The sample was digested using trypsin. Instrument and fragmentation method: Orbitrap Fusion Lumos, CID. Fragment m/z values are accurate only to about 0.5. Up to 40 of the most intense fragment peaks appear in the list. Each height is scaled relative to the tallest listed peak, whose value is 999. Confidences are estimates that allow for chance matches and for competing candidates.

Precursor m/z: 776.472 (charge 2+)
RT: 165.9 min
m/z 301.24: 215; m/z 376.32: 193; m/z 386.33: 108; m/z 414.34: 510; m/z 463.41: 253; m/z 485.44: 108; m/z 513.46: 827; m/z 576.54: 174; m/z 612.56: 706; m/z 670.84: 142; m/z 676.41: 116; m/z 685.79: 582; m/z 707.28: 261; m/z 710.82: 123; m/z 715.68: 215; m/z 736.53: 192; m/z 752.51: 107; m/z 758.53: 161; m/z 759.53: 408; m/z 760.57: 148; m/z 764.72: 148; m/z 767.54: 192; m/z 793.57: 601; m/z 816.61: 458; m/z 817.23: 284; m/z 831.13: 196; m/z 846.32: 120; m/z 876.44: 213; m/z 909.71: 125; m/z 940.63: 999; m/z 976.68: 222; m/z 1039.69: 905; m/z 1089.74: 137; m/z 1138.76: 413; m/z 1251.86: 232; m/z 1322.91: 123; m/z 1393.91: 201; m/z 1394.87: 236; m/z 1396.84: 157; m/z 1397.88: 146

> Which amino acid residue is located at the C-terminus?
Lysine (K)

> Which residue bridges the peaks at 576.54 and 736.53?
Observed 159.99, residue mass 160.03, matched to cysteine (C) with carbamidomethylation.

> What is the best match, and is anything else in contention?
[TMT6plex]-ALVVFGC[Carbamidomethyl]ISK[TMT6plex]
Est. probability: 99%

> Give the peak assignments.
| m/z | ion |
|---|---|
| 301.24 | b1 |
| 376.32 | y1 |
| 386.33 | a2 |
| 414.34 | b2 |
| 463.41 | y2 |
| 485.44 | a3 |
| 513.46 | b3 |
| 576.54 | y3 |
| 612.56 | b4 |
| 736.53 | y4 |
| 759.53 | b5 |
| 760.57 | b5 M+1 |
| 767.54 | parent-H2O^2 |
| 793.57 | y5 |
| 816.61 | b6 |
| 940.63 | y6 |
| 976.68 | b7 |
| 1039.69 | y7 |
| 1089.74 | b8 |
| 1138.76 | y8 |
| 1251.86 | y9 |